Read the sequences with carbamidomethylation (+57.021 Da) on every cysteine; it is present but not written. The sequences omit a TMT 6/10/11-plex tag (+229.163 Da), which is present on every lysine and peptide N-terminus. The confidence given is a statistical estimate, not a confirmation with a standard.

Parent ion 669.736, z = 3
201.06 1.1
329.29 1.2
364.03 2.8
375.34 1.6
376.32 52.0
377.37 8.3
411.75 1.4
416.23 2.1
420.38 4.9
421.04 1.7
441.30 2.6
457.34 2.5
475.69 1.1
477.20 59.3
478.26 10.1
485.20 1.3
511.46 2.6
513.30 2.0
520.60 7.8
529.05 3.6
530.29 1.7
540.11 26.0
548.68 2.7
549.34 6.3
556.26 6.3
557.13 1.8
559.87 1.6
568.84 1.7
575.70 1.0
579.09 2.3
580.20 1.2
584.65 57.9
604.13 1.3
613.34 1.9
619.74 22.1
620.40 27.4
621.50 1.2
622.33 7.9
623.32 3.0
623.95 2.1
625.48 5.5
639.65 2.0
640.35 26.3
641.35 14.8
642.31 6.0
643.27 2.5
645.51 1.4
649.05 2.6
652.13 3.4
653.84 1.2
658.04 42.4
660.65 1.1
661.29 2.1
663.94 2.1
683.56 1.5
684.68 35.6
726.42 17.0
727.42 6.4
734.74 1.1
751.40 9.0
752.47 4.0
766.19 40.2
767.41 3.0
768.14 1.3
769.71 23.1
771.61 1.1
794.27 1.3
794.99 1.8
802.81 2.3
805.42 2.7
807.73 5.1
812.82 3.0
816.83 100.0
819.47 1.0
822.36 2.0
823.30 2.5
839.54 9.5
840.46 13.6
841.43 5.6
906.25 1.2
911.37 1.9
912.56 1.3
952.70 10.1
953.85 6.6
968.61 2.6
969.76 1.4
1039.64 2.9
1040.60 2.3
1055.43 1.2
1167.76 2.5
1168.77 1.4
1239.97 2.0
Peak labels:
376.32  y1 +K
640.35  y3 +YT
840.46  y5 +AE
968.61  y7 +GA
457.34  b2 +NL
556.26  b3 +V
839.54  b6 +GIL
952.70  b7 +L
1039.64  b8 +S
1167.76  b10 +GA
619.74  b11++ +A
684.68  b12++ +E
766.19  b13++ +Y
816.83  b14++ +T
622.33  y3-H2O
751.40  y4-H2O
511.46  b8-H2O++
540.11  b9-H2O++
477.20  y2 or b7++
584.65  b10++ or y9++
726.42  b5 or y12++
377.37  y1 M+1
557.13  b3 M+1
841.43  y5 M+1
953.85  b7 M+1
969.76  y7 M+1
1040.60  b8 M+1
Suggested sequence: NLVGILLSGAAEYTK
Reliability: 99%
Mods: only the fixed ones
Formula: C86[13C]8H157N19[15N]2O26
Calculated mass: 2006.1818 Da
Cleavages seen: 10 of 14
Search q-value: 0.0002
From protein: USP domain-containing protein (PAPYR_7907, A0ABQ8UIY8)
Protein positions: 984-998
Organism: Paratrimastix pyriformis
Stretches of unproven order: N1-L2, G4-L6, G9-A10

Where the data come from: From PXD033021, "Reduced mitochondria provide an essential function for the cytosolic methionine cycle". The sample under study is from Paratrimastix pyriformis. Recorded for this sample: material: cells; tmt channels: differential centrifugation subcellular fractions (LOPIT). Peptides were generated by digestion with trypsin. Tandem mass spectra were obtained on Orbitrap Fusion by means of CID fragmentation. Fragments were measured at unit resolution, so match them within 0.5 m/z.